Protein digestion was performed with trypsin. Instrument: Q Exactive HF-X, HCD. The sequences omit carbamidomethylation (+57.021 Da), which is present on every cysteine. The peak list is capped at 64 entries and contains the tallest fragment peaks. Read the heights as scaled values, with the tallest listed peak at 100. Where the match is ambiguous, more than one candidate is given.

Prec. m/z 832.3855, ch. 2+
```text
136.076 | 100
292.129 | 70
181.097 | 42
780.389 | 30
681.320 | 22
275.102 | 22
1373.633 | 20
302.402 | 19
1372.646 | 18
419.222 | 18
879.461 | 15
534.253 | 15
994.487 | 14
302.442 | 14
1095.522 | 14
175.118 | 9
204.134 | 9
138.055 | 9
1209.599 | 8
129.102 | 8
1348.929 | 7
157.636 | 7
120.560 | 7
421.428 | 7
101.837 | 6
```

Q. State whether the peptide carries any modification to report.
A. No modifications to list.

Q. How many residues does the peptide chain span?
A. 14 residues in total.

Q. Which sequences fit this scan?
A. YQYNTDVVFDSQGK
Estimated confidence: confident

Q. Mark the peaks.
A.
- imm(Y), 136.076
- b2, 292.129
- y7, 780.389
- y6, 681.320
- b2-NH3, 275.102
- y12, 1372.646
- y4, 419.222
- y8, 879.461
- y5, 534.253
- y9, 994.487
- y10, 1095.522
- y2, 204.134
- y1-H2O, 129.102

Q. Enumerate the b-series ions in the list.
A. b2.

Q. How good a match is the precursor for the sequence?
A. Computed m/z 832.3836, giving +2.3 ppm error.